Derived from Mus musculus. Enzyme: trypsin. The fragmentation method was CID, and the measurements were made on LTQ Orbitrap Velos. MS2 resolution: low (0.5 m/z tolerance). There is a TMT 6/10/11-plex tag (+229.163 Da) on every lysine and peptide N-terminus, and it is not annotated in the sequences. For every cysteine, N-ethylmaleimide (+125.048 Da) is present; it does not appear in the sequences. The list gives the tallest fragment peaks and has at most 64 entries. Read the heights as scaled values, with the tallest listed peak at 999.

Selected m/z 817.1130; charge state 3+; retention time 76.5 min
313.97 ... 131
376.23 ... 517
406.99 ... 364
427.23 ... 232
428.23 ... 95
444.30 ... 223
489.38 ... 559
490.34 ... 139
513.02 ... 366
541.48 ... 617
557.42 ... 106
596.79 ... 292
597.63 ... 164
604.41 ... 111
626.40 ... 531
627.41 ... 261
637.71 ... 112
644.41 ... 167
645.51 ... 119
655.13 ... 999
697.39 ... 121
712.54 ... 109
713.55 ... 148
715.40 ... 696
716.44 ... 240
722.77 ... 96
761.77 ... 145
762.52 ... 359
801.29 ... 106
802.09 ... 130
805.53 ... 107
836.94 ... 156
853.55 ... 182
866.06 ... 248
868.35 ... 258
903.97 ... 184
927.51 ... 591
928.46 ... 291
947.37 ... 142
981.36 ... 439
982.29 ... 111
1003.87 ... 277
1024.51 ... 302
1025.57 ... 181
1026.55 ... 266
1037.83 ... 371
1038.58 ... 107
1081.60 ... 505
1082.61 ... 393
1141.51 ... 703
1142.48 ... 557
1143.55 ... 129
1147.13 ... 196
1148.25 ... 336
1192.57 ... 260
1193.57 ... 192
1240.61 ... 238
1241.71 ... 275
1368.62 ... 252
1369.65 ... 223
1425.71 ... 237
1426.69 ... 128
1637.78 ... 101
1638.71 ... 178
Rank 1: VDISAPDVDVQGPDWHLK 0.99
PTMs: only the fixed ones; Formula: C105[13C]8H175N25[15N]2O33; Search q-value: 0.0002; Source protein: AHNAK nucleoprotein (Ahnak, E9Q616); Protein's organism: Mus musculus; Residues the ladder does not order: V1-D2, P6-V8, P13-W15
Peak assignments:
ion	m/z
y1	376.23
y4^2 or b6^2	406.99
b2	444.30
y2	489.38
y2 isotope	490.34
y6^2	513.02
y7^2	541.48
b3	557.42
y3	626.40
y3 isotope	627.41
b4	644.41
y9^2	655.13
b5-H2O	697.39
y10^2	712.54
b12^2	713.55
b5	715.40
b5 isotope	716.44
y11^2 or b13^2	761.77
y13^2	868.35
y5 or b7	927.51
y15^2	947.37
b16^2	981.36
y16^2	1003.87
y6	1024.51
y6 isotope	1025.57
b8	1026.55
b17^2	1037.83
y7	1081.60
y7 isotope	1082.61
b9	1141.51
b9 isotope	1142.48
y8-NH3	1192.57
y8-NH3 isotope	1193.57
b10	1240.61
b11	1368.62
b11 isotope	1369.65
b12	1425.71
b12 isotope	1426.69
b14 or y12	1637.78